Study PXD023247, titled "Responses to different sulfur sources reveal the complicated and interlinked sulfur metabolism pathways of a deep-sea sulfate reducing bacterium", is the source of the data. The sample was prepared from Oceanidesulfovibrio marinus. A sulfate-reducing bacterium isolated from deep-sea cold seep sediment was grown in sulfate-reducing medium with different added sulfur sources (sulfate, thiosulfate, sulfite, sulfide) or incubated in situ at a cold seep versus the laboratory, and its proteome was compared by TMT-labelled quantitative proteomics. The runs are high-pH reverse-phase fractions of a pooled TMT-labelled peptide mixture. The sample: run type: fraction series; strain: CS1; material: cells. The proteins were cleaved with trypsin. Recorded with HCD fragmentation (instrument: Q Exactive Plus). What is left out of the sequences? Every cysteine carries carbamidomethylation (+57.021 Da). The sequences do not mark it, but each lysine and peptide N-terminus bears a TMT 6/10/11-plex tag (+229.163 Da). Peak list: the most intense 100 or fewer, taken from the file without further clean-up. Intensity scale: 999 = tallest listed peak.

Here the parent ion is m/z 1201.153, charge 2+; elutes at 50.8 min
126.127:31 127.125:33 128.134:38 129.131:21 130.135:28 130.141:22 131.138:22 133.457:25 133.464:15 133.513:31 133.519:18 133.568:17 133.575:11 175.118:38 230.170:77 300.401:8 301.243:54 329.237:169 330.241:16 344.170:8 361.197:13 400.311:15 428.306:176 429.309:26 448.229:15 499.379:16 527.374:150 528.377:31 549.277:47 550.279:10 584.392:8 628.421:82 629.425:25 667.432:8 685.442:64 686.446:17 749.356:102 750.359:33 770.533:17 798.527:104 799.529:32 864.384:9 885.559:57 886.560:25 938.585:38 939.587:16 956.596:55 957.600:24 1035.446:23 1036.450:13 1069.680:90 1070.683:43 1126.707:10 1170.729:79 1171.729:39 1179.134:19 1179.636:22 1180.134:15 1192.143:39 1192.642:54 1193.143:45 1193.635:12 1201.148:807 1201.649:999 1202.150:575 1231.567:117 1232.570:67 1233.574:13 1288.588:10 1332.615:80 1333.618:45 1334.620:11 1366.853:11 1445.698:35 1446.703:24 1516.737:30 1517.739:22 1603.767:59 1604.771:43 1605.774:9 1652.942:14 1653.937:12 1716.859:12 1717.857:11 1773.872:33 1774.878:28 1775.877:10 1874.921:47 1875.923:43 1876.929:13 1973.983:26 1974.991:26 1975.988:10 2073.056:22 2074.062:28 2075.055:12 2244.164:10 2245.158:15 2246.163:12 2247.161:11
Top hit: VVVTGLSAITPVGNDAETSWR (secure)
PTMs: only the fixed ones | Calculated mass: 2400.2852 Da | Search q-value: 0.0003 | From protein: 3-oxoacyl-[acyl-carrier-protein] synthase 2 (fabF, A0ABX6NFX6) | Protein positions: 5-25 | Taxon: Oceanidesulfovibrio marinus | Measured neutral mass: 2400.291 Da
What each peak is: 126.127 reporter; 127.125 reporter; 128.134 reporter; 129.131 reporter; 130.135 reporter; 130.141 reporter; 131.138 reporter; 175.118 y1; 230.170 intact tag; 301.243 a1; 329.237 b1; 330.241 b1 M+1; 344.170 y2-NH3; 361.197 y2; 400.311 a2; 428.306 b2; 429.309 b2 M+1; 448.229 y3; 499.379 a3; 527.374 b3; 528.377 b3 M+1; 549.277 y4; 550.279 y4 M+1; 628.421 b4; 629.425 b4 M+1; 667.432 b5-H2O; 685.442 b5; 686.446 b5 M+1; 749.356 y6; 750.359 y6 M+1; 770.533 a6; 798.527 b6; 799.529 b6 M+1; 864.384 y7; 885.559 b7; 886.560 b7 M+1; 938.585 b8-H2O; 939.587 b8-H2O M+1; 956.596 b8; 957.600 b8 M+1; 1035.446 y9; 1036.450 y9 M+1; 1069.680 b9; 1070.683 b9 M+1; 1170.729 b10; 1171.729 b10 M+1; 1192.143 prec-H2O 2+; 1192.642 prec-H2O 2+ M+1; 1193.143 prec-H2O 2+ M+2; 1193.635 prec-H2O 2+ M+3; 1201.148 prec 2+; 1201.649 prec 2+ M+1; 1202.150 prec 2+ M+2; 1231.567 y11; 1232.570 y11 M+1; 1233.574 y11 M+2; 1332.615 y12; 1333.618 y12 M+1; 1334.620 y12 M+2; 1366.853 b12; 1445.698 y13; 1446.703 y13 M+1; 1516.737 y14; 1517.739 y14 M+1; 1603.767 y15; 1604.771 y15 M+1; 1605.774 y15 M+2; 1652.942 b15; 1653.937 b15 M+1; 1716.859 y16; 1717.857 y16 M+1; 1773.872 y17; 1774.878 y17 M+1; 1775.877 y17 M+2; 1874.921 y18; 1875.923 y18 M+1; 1876.929 y18 M+2; 1973.983 y19; 1974.991 y19 M+1; 1975.988 y19 M+2; 2073.056 y20; 2074.062 y20 M+1; 2075.055 y20 M+2